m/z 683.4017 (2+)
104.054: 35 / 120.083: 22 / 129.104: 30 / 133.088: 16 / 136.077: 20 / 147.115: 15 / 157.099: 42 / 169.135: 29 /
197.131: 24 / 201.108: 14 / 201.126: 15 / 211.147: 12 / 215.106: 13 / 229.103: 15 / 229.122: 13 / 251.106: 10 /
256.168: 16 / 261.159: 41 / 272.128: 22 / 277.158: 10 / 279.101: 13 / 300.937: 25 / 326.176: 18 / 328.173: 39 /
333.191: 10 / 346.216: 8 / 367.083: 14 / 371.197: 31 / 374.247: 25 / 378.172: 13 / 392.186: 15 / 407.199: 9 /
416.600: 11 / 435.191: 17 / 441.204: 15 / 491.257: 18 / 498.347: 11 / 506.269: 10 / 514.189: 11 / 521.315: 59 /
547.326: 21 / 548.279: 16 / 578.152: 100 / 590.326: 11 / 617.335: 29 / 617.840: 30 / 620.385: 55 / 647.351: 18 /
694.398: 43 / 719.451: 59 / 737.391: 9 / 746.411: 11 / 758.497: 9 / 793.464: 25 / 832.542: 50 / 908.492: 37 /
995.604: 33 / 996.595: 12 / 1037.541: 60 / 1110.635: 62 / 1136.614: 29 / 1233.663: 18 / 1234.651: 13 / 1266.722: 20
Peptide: VGVDYLVVFLNK
Posterior probability: 99%
Molecular formula: C66H104N14O17 | Calculated mass: 1364.7704 Da | Precursor error: +13.5 ppm | Matched intensity: 45% | Backbone bonds with an ion: 11 of 11 | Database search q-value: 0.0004 | Neutral mass: 1364.789 Da | Cleavage: one end was not made by the enzyme | Order not fixed by the main ion series: none
Peak identities:
- 120.083: imm F
- 129.104: a2
- 136.077: imm Y
- 147.115: y1
- 157.099: b2
- 256.168: b3
- 261.159: y2
- 272.128: int GVD
- 346.216: int VVF
- 371.197: b4
- 374.247: y3
- 378.172: int VDY
- 392.186: int DYL
- 435.191: int GVDY
- 491.257: int VDYL
- 521.315: y4
- 620.385: y5
- 647.351: b6
- 719.451: y6
- 746.411: b7
- 832.542: y7
- 995.604: y8
- 1110.635: y9
- 1266.722: y11

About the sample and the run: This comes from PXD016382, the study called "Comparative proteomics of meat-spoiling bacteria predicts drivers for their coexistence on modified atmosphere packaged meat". The sample: material: bacterial cells; medium: meat simulation medium; time: exponential growth phase. The peptides come from proteins digested with trypsin. MS2 spectra: HCD, acquired on Q Exactive HF-X.